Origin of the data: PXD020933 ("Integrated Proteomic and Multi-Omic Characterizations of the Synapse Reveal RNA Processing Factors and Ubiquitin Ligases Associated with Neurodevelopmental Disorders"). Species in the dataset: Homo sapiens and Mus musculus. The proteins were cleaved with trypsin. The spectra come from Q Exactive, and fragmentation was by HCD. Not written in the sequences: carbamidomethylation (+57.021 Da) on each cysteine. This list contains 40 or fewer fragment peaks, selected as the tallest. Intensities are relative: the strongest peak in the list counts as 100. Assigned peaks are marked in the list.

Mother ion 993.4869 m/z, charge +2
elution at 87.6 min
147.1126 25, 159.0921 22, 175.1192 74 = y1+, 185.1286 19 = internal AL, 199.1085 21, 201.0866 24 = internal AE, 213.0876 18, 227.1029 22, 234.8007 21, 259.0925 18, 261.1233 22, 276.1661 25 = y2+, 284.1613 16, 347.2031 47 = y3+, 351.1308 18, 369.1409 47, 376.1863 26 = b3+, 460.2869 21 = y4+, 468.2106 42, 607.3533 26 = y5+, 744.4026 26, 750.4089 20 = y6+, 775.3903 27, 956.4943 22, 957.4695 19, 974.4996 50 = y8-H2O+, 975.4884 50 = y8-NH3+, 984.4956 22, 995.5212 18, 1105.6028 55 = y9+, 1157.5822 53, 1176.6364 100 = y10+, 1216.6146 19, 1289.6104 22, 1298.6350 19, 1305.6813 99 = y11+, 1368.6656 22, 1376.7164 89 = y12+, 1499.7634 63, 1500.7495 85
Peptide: LDFSM(+15.99)AEALNQE(+14.02)FLATR (highly likely)
Chemical formula: C87H136N22O29S; Theoretical neutral mass: 1984.9564 Da; Backbone bonds with an ion: 11 of 16; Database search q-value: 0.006